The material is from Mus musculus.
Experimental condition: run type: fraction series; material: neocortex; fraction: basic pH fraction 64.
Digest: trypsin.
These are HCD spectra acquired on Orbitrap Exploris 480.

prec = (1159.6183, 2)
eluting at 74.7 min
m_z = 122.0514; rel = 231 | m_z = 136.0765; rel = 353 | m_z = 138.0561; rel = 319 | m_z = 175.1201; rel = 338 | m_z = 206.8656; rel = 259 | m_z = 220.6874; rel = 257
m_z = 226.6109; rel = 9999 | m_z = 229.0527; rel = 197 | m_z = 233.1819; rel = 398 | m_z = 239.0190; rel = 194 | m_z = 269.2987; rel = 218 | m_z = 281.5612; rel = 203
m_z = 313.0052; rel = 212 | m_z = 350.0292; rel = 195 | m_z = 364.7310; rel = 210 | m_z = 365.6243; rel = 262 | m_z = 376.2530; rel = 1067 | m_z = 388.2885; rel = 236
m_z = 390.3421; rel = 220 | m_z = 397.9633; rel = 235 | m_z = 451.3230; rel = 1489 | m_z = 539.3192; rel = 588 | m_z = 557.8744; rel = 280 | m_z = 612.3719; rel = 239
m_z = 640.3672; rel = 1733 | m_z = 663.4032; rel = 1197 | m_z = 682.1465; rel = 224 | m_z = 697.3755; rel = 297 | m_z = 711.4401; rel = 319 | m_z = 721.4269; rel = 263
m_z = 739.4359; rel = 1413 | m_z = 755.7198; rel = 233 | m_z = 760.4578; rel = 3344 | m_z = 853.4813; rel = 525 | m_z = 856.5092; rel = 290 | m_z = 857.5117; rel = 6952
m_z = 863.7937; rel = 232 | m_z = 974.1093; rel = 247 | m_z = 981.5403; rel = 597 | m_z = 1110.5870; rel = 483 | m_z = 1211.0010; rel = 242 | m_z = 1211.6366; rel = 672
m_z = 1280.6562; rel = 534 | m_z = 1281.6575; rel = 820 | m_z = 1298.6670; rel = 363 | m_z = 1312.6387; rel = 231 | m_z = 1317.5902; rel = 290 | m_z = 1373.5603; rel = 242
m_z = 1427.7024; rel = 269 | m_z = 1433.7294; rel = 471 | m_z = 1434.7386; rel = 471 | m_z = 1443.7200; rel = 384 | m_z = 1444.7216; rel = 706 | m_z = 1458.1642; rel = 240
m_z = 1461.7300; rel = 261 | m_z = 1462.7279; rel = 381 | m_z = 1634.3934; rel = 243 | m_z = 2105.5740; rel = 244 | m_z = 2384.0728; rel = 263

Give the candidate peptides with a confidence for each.
  [+304.2071]-AYTVNQETSYPPPDK[+304.2071] | confident

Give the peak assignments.
136.0765 [imm Y]; 376.2530 [b1]; 451.3230 [y1]; 539.3192 [b2]; 612.3719 [a3]; 640.3672 [b3]; 663.4032 [y3]; 711.4401 [a4]; 721.4269 [b4-H2O]; 739.4359 [b4]; 760.4578 [y4]; 853.4813 [b5]; 857.5117 [y5]; 981.5403 [b6]; 1110.5870 [b7]; 1211.6366 [b8]; 1280.6562 [b9-H2O]; 1281.6575 [b9-H2O isotope]; 1298.6670 [b9]; 1433.7294 [a10]; 1434.7386 [a10 isotope]; 1443.7200 [b10-H2O]; 1461.7300 [b10]; 1462.7279 [b10 isotope]

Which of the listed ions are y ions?
y1, y3, y4 and y5.